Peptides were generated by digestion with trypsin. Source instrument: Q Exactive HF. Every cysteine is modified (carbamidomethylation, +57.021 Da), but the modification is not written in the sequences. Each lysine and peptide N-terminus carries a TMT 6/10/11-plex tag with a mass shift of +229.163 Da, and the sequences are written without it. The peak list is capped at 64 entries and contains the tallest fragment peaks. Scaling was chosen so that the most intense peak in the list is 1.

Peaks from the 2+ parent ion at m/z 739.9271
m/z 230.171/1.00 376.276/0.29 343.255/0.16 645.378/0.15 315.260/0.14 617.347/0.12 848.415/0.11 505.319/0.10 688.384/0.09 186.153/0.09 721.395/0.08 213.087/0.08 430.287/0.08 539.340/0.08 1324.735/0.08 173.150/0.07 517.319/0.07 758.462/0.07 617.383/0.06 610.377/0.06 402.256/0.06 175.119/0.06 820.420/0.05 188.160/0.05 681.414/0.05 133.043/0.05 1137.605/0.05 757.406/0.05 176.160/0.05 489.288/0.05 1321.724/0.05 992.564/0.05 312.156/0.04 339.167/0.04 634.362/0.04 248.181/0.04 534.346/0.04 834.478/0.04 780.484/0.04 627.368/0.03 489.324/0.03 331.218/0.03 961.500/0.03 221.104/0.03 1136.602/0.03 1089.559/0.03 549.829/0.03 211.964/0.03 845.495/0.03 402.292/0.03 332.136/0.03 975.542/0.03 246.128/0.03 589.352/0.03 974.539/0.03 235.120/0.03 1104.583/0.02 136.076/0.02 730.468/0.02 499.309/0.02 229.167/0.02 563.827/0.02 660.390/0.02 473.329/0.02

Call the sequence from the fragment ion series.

The precursor appears at m/z 739.9271 with charge 2+; its neutral mass is 1477.840 Da.

y ions read from the C-terminal end; the starting point is water plus a proton (19.018):
y1 376.276: +357.258 = K(+229.16)
y2 505.319: +129.043 = E
y3 634.362: +129.043 = E
y4 721.395: +87.033 = S
y5 834.478: +113.083 = L/I
y? 1136.602: +302.124 = a stretch of undetermined residues
End of the y ladder to MH+: 342.24 = L/I with the terminal +229.16

The b series is read from the N-terminus and starts from a proton (1.007):
b1 343.255: +342.248 = L/I with the terminal +229.16
b2 430.287: +87.032 = S
b3 517.319: +87.032 = S
b4 645.378: +128.059 = Q
b5 758.462: +113.084 = L/I
b6 845.495: +87.033 = S
b7 974.539: +129.044 = E
Beyond the last b ion, up to the whole peptide (MH+, less water): 486.30 = perhaps E + K(+229.16) (order unknown)

The matched sequence, LSSQLSEEK, has a theoretical mass of 1477.839 Da. These steps cannot tell L from I.

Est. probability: 0.99
Ions assigned: 230.171 (intact tag) | 315.260 (a1) | 343.255 (b1) | 376.276 (y1) | 402.292 (a2) | 430.287 (b2) | 489.324 (a3) | 499.309 (b3-H2O) | 505.319 (y2) | 517.319 (b3) | 617.383 (a4) | 627.368 (b4-H2O) | 634.362 (y3) | 645.378 (b4) | 721.395 (y4) | 730.468 (a5) | 758.462 (b5) | 834.478 (y5) | 845.495 (b6) | 974.539 (b7) | 975.542 (b7 13C) | 1136.602 (y8)